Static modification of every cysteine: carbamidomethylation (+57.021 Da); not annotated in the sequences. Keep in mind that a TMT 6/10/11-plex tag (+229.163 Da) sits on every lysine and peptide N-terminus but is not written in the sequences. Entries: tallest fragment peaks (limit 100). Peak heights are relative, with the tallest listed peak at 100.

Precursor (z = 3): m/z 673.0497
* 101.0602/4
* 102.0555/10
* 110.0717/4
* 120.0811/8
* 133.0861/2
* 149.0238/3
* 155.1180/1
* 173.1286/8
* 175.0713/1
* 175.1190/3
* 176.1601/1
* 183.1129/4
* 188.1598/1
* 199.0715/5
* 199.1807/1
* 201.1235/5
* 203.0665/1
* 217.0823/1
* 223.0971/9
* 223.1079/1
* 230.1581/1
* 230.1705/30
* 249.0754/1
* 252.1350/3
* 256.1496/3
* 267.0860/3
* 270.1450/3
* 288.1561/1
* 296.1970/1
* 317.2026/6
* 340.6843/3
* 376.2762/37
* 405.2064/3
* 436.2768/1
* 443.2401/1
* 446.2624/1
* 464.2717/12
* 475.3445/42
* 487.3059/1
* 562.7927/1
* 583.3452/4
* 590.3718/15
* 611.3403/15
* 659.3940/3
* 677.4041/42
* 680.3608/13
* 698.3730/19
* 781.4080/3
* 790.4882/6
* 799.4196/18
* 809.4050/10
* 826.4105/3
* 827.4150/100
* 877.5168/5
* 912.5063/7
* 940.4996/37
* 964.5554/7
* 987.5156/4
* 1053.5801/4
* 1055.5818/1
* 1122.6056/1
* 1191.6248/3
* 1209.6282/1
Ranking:
#1 SFFSEIISSISDVK (0.99)
PTMs: only the fixed ones
Precursor error: +4.3 ppm
Intensity explained: 88%
Cleavages seen: 13 of 13
Ion assignments: 827.4150: b5 | 677.4041: y4 | 475.3445: y2 | 376.2762: y1 | 940.4996: b6 | 230.1705: intact tag | 698.3730: b4 | 799.4196: a5 | 590.3718: y3 | 611.3403: b3 | 680.3608: b4-H2O | 464.2717: b2 | 102.0555: imm E | 809.4050: b5-H2O | 120.0811: imm F | 173.1286: int. IS-CO | 964.5554: y7 | 912.5063: a6 | 317.2026: b1 | 790.4882: y5 | 877.5168: y6 | 201.1235: int. IS | 199.0715: int. SE-H2O | 183.1129: int. IS-H2O | 1053.5801: b7 | 583.3452: a3 | 270.1450: int. ISS-H2O | 659.3940: y4-H2O | 217.0823: int. SE | 436.2768: a2 | 288.1561: int. ISS | 1209.6282: b9-H2O | 1122.6056: b8-H2O | 203.0665: int. SD | 446.2624: b2-H2O | 175.0713: int. SS

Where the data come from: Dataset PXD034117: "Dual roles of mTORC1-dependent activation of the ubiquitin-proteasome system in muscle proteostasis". The biological source of the sample is Mus musculus. Recorded for this sample: material: skeletal muscle. For digestion, trypsin was used. Instrument = Q Exactive HF.